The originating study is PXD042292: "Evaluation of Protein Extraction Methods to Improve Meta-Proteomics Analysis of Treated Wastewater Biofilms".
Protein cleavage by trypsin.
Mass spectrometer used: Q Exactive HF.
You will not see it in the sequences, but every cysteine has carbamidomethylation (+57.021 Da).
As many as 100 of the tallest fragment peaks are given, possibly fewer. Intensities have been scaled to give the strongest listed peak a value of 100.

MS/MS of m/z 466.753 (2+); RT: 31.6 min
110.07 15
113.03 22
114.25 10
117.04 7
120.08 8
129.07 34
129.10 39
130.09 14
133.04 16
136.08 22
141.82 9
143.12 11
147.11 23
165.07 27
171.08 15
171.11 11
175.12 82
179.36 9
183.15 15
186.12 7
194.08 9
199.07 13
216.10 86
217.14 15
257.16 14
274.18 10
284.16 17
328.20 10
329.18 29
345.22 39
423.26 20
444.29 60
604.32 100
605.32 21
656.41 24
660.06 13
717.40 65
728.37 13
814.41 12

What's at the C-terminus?
Residue: arginine (R).

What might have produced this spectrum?
  TNLCVAVR (secure, 99%)

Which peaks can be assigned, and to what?
175.12 -> y1; 274.18 -> y2; 345.22 -> y3; 444.29 -> y4; 604.32 -> y5; 717.40 -> y6; 216.10 -> b2; 329.18 -> b3; 257.16 -> y2-NH3; 328.20 -> y3-NH3; 199.07 -> b2-NH3; 143.12 -> internal VA-CO; 171.11 -> internal VA; 133.04 -> imm C(cam)

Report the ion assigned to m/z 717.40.
What appears at m/z 717.40 is y6, namely the last 6 residues (LCVAVR), charge 1+.